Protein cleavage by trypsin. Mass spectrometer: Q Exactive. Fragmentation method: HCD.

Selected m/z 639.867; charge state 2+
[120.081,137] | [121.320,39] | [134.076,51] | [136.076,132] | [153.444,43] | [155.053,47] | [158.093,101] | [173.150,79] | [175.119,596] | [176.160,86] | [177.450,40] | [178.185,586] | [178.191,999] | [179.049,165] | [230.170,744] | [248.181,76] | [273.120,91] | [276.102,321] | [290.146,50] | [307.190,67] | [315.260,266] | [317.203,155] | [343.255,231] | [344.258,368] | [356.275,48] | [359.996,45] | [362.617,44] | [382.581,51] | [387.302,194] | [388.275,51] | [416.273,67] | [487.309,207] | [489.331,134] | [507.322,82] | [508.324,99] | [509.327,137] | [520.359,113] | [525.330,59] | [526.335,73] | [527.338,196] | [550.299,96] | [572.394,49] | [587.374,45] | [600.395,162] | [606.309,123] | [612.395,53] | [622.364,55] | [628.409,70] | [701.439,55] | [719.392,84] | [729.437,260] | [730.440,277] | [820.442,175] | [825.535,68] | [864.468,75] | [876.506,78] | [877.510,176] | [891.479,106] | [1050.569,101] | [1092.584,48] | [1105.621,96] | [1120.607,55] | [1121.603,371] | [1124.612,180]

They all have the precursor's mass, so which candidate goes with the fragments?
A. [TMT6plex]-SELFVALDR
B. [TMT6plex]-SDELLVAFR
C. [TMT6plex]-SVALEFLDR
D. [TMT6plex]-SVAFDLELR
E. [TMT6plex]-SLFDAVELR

[TMT6plex]-SVALEFLDR (C). Matched b and y ions per candidate: 4 for A, 2 for B, 9 for C, 4 for D and 2 for E.

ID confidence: 99%
Peak labels: 120.08 imm F, 158.09 y1-NH3, 175.12 y1, 230.17 tag ion, 273.12 y2-NH3, 290.15 y2, 317.20 b1, 388.28 a2, 416.27 b2, 487.31 b3, 550.30 y4, 600.40 b4, 701.44 a5, 729.44 b5, 876.51 b6